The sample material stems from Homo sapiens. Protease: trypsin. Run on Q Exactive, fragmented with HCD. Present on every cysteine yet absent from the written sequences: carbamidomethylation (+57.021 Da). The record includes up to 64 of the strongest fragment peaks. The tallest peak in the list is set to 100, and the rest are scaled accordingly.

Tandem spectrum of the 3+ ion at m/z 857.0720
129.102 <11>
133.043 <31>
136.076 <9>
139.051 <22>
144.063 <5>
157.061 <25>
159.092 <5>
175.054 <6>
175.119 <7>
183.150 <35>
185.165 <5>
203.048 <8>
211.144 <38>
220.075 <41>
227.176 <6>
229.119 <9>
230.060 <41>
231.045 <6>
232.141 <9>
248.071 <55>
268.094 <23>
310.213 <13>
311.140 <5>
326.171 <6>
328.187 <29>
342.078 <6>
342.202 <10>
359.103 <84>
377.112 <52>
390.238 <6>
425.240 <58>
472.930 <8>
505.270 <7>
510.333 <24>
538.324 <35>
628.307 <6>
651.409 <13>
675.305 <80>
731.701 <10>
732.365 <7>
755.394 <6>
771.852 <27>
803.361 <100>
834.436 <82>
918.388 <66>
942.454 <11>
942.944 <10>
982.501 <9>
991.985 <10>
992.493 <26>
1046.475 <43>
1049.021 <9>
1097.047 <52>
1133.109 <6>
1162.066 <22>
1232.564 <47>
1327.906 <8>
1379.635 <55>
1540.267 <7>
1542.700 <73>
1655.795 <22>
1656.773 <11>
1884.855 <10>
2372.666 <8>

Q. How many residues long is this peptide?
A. Length: 21 residues.

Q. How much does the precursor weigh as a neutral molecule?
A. 2568.194 Da; that is (m/z − 1.00728) times 3.

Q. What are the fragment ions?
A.
| m/z | ion |
|---|---|
| 175.119 | y1 |
| 232.141 | y2 |
| 675.305 | y5 |
| 803.361 | y7 |
| 918.388 | y8 |
| 1046.475 | y9 |
| 1232.564 | y10 |
| 1379.635 | y11 |
| 1542.700 | y12 |
| 771.852 | y12^2 |
| 1655.795 | y13 |
| 942.454 | y15^2 |
| 991.985 | y16^2 |
| 1097.047 | y18^2 |
| 731.701 | y18^3 |
| 248.071 | b2 |
| 377.112 | b3 |
| 230.060 | b2-H2O |
| 359.103 | b3-H2O |
| 133.043 | a1 |
| 220.075 | a2 |
| 183.150 | internal-PL-CO |
| 211.144 | internal-PL |
| 227.176 | internal-LI |
| 229.119 | internal-DL |
| 310.213 | internal-PLV |
| 311.140 | internal-YF |
| 328.187 | internal-LVD |
| 342.202 | internal-DLI |
| 390.238 | internal-LIY |
| 425.240 | internal-PLVD |
| 505.270 | internal-DLIY |
| 538.324 | internal-PLVDL |
| 651.409 | internal-PLVDLI |
| 136.076 | immonium Y |
| 159.092 | immonium W |

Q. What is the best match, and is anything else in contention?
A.
- CSEPLVDLIYFWKDGAPWCGR (secure, 99%)